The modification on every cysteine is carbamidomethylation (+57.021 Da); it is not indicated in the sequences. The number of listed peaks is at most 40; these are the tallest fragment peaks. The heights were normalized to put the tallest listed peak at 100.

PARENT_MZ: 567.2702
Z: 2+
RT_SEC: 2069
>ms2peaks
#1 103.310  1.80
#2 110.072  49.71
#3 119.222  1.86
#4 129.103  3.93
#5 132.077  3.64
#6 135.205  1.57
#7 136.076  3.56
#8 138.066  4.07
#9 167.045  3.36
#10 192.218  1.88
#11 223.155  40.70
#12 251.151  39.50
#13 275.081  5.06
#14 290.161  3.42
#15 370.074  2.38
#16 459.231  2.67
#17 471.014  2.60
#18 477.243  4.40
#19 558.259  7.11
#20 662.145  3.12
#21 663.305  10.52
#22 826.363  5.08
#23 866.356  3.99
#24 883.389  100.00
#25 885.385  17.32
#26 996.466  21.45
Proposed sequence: HLGYGESGGTR (prob. 0.99)
Modifications: none | Monoisotopic mass: 1132.5261 Da | Neutral mass: 1132.526 Da | Residues the ladder does not order: G5-E6, S7-R11
Peak annotations: 477.243 y5 | 663.305 y7 | 826.363 y8 | 883.389 y9 | 996.466 y10 | 251.151 b2 | 459.231 y5-H2O | 866.356 y9-NH3 | 290.161 b3-H2O | 223.155 a2 | 558.259 prec-H2O²⁺ | 110.072 Imm-H | 136.076 Imm-Y

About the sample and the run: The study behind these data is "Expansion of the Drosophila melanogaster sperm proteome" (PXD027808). Sample species: Drosophila melanogaster. The protease used was trypsin. MS used: Q Exactive.